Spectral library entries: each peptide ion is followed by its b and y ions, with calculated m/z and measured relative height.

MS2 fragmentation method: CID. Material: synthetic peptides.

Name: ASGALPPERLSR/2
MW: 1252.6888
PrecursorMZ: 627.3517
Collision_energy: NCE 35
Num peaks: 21
216.098 9 b3
262.151 5 y2
287.135 18 b4
375.235 18 y3
400.219 18 b5
427.746 100 y7++
484.288 14 y8++
496.780 5 b10++
497.272 27 b6
519.806 9 y9++
531.336 41 y4
540.296 9 b11++
548.317 27 y10++
591.833 27 y11++
723.367 23 b8
757.432 14 y6
854.484 82 y7
879.468 9 b9
967.568 5 y8
992.552 18 b10
1079.584 32 b11

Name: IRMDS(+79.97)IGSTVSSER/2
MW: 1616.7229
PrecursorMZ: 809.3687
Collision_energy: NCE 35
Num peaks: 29
270.192 11 b2
391.194 11 y3
401.233 5 b3
468.243 5 y9++
470.702 2 b8++
478.226 43 y4
516.260 100 b4
570.760 4 b10++
577.294 12 y5
609.256 3 y11++
614.276 2 b11++
657.792 1 b12++
678.342 15 y6
683.258 8 b5
722.313 6 b13++
752.827 32 y13++
765.374 40 y7
796.342 9 b6
822.395 69 y8
853.364 9 b7
935.479 46 y9
940.396 7 b8
1041.443 6 b9
1102.478 58 y10
1140.512 9 b10
1217.505 2 y11
1314.576 2 b12
1348.545 17 y12
1443.619 5 b13

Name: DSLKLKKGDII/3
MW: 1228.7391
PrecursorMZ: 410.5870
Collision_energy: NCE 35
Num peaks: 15
132.102 20 y1
203.066 3 b2
245.186 2 y2
279.168 9 b5++
337.216 10 y6++
393.758 36 y7++
435.774 1 b8++
444.245 2 b4
457.805 6 y8++
493.287 10 b9++
514.347 21 y9++
545.329 2 y5
549.830 100 b10++
557.329 6 b5
673.424 30 y6

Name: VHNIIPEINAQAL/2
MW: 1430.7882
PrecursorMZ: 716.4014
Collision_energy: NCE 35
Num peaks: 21
237.135 1 b2
331.198 2 y3
351.178 2 b3
402.235 1 y4
464.262 11 b4
515.788 2 b9++
516.278 8 y5
551.306 6 b10++
577.346 98 b5
615.336 22 b11++
629.362 6 y6
650.854 66 b12++
674.398 3 b6
758.404 1 y7
803.441 5 b7
855.457 100 y8
916.525 17 b8
968.541 6 y9
1030.568 5 b9
1101.605 7 b10
1229.664 4 b11

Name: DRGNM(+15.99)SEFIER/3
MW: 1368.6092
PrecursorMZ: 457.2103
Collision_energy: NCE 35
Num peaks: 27
175.119 6 y1
209.126 2 y3++
272.135 2 b2
282.661 22 y4++
295.621 12 b5++
304.162 16 y2
329.157 2 b3
339.137 12 b6++
347.182 3 y5++
390.698 5 y6++
403.659 55 b7++
417.246 31 y3
443.200 7 b4
464.216 2 y7++
477.193 28 b8++
521.237 1 y8++
533.735 12 b9++
549.748 2 y9++
564.314 100 y4
590.235 8 b5
598.256 6 b10++
627.798 5 y10++
677.267 4 b6
693.357 10 y5
780.389 5 y6
806.310 8 b7
953.378 1 b8

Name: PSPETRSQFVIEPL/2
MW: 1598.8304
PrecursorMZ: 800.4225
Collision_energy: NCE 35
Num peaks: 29
229.155 13 y2
358.197 5 y3
411.187 4 b4
442.217 5 b8++
471.281 6 y4
512.235 1 b5
515.751 8 b9++
544.809 2 y9++
565.285 28 b10++
570.350 16 y5
595.332 1 y10++
621.828 19 b11++
668.336 11 b6
686.349 100 b12++
708.380 43 y12++
717.418 5 y6
734.875 38 b13++
751.896 10 y13++
755.368 12 b7
845.477 2 y7
883.427 13 b8
932.509 2 y8
1030.495 16 b9
1088.610 1 y9
1129.564 33 b10
1189.658 7 y10
1242.648 56 b11
1371.690 89 b12
1415.753 4 y12

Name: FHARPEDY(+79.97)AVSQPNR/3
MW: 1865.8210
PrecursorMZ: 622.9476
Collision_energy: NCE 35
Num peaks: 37
256.640 2 b4++
257.640 2 y4++
285.135 14 b2
289.162 2 y2
301.156 3 y5++
350.690 2 y6++
356.172 5 b3
369.688 6 b6++
386.215 33 y3
427.201 9 b7++
507.724 8 y8++
512.273 15 b4
514.273 15 y4
548.716 24 b8++
565.237 5 y9++
584.235 100 b9++
601.305 81 y5
609.326 11 b5
633.769 26 b10++
677.285 11 b11++
678.285 15 y11++
700.374 14 y6
738.368 3 b6
741.314 17 b12++
756.336 10 y12++
771.411 6 y7
789.840 2 b13++
791.854 82 y13++
846.862 7 b14++
853.395 2 b7
860.384 2 y14++
1014.440 5 y8
1096.425 1 b8
1129.467 2 y9
1167.462 5 b9
1266.530 1 b10
1355.563 2 y11

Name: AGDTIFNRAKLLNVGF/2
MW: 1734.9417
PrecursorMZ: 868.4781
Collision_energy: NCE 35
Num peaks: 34
244.093 3 b3
322.176 3 y3
345.140 7 b4
436.219 24 y4
438.222 3 b8++
458.225 14 b5
509.314 5 y9++
537.788 8 b10++
549.303 14 y5
594.330 24 b11++
605.293 8 b6
639.870 17 y11++
650.872 25 b12++
662.387 14 y6
696.411 17 y12++
707.894 42 b13++
719.336 8 b7
746.935 100 y13++
757.428 86 b14++
785.939 39 b15++
790.482 22 y7
804.449 29 y14++
832.960 37 y15++
861.519 5 y8
875.437 17 b8
946.474 51 b9
1017.620 12 y9
1074.569 69 b10
1131.663 10 y10
1187.653 47 b11
1278.732 19 y11
1300.737 61 b12
1391.816 2 y12
1492.863 37 y13